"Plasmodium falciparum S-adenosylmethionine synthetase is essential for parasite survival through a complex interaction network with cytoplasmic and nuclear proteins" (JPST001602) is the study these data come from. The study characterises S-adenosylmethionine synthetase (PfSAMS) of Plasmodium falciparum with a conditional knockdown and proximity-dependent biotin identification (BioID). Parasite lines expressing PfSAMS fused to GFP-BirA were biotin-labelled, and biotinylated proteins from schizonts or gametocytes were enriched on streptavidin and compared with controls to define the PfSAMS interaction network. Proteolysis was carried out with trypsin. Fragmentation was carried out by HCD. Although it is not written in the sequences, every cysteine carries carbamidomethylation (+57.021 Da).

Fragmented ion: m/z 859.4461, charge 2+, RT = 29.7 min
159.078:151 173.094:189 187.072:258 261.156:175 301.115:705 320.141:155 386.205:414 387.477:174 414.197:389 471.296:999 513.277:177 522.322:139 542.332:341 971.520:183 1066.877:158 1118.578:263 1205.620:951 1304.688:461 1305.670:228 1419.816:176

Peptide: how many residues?
The peptide is 16 residues long.

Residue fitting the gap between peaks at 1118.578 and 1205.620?
The gap equals 87.042 and corresponds to serine (S), which has a residue mass of 87.032.

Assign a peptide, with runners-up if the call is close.
* GENIVSFTAEQAPINK (0.99)

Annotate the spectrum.
a2 159.078
internal TA 173.094
b2 187.072
y2 261.156
b3 301.115
a4 386.205
b4 414.197
y4 471.296
y5 542.332
y9 971.520
y10 1118.578
y11 1205.620
y12 1304.688